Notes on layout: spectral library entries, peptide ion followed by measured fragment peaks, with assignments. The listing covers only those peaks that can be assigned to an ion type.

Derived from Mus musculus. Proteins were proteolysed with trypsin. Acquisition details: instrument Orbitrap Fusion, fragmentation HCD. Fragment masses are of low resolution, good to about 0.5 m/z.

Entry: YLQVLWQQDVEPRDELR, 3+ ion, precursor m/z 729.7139
136.08	28	immonium Y
175.15	10	y1
249.15	34	a2
277.14	15	b2
288.21	14	y2
393.33	11	y6^2
405.25	29	b3
406.27	6	b3 iso1
417.34	10	y3
504.28	8	b4
507.44	11	y8^2
564.96	5	y9^2
617.44	6	b5
628.73	11	y10^2 or b10-H2O^2
693.14	28	y11^2 or b11-H2O^2
786.08	100	y12^2
842.68	95	y13^2
892.21	76	y14^2
956.25	59	y15^2
1012.55	6	y16^2
1013.47	6	y8
1111.46	3	y9-NH3
Match probability: 0.99

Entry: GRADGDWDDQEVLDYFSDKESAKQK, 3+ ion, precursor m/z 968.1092
129.12	43	y1-H2O
136.06	28	immonium Y
147.10	22	y1
159.10	27	immonium W
257.17	23	a3 or y2-H2O
258.17	37	y2-NH3
275.17	28	y2
400.24	37	b4
409.98	19	y7^2
494.63	19	b9^2
559.00	22	b10^2
572.24	37	b6
584.39	22	y10^2
623.42	69	b11^2
665.77	42	y11^2
672.68	28	b12^2
690.46	17	y6
723.58	17	y12^2
758.37	20	b7
779.90	27	y13^2
787.15	68	b14^2
829.28	22	y14^2 or y21-H2O^3
873.37	38	b8
962.34	100	p-H2O^3
1015.60	63	y17^2
1020.49	49	y9
1166.34	30	y19^2
1167.50	52	y10
1245.45	51	b11
1246.52	30	b11 iso1
1314.83	48	b23^2
1330.66	27	y11
1331.72	27	y11 iso1
1344.62	26	b12
1345.66	20	b12 iso1
Match probability: 0.99

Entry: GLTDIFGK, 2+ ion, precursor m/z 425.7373
120.23	11	immonium F
129.11	17	y1-H2O
143.11	100	a2
147.11	14	y1
171.09	18	b2
204.17	34	y2
351.23	45	y3
352.22	10	y3 iso1
369.20	7	b4-H2O
464.30	22	y4
465.35	6	y4 iso1
579.35	15	y5
580.30	6	y5 iso1
662.33	2	y6-H2O
680.37	40	y6
681.32	20	y6 iso1
Match probability: 0.99